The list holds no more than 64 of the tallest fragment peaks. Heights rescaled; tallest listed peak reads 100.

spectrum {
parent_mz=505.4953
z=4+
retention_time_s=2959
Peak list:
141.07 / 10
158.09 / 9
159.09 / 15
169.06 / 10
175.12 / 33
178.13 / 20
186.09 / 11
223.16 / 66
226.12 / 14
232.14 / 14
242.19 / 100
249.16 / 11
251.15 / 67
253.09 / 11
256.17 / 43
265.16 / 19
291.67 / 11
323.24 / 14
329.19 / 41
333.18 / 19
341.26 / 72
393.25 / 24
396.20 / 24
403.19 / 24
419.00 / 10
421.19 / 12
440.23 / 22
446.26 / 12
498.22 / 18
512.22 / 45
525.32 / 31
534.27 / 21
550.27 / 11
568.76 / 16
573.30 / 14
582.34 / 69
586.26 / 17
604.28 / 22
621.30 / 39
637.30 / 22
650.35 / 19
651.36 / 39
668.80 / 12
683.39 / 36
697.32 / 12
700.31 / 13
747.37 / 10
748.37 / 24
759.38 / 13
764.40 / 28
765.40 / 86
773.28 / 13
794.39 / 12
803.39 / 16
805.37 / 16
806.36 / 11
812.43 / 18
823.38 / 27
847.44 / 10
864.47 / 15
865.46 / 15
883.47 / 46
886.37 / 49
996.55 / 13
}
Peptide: HLYGDNADHIAETGLT(-h2o)PGR (0.85); alternatively another sequence or form (0.15)
Formula: C87H131N27O29 | Theoretical neutral mass: 2017.9606 Da | Mass error: -4.2 ppm | Share of listed intensity explained: 45% | Cleavages seen: 14 of 18 | Protein's organism: Segatella baroniae | Precursor neutral mass: 2017.952 Da | Order not shown by the fragments: H1-L2, G4-D5, A7-D8, L15-T16
Fragment annotation:
y6	582.34
b2	251.15
a2	223.16
b8	886.37
y9	883.47
b9++	512.22
y3	329.19
y7	683.39
y1	175.12
y5	525.32
b3-H2O	396.20
b11+++	403.19
b11++	604.28
y8	812.43
b5	586.26
y16++	803.39
b10++	568.76
y9-H2O	865.46
y2	232.14
y10	996.55
b6	700.31
b12++	668.80
int DH	253.09
y6++	291.67
int NA	186.09
y1-NH3	158.09

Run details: The sample material stems from Segatella baroniae B14. Conditions of this sample: strain: B14; material: cells; medium: M2-B. Digest: trypsin. Mass spectrometer Q Exactive HF, fragmentation HCD.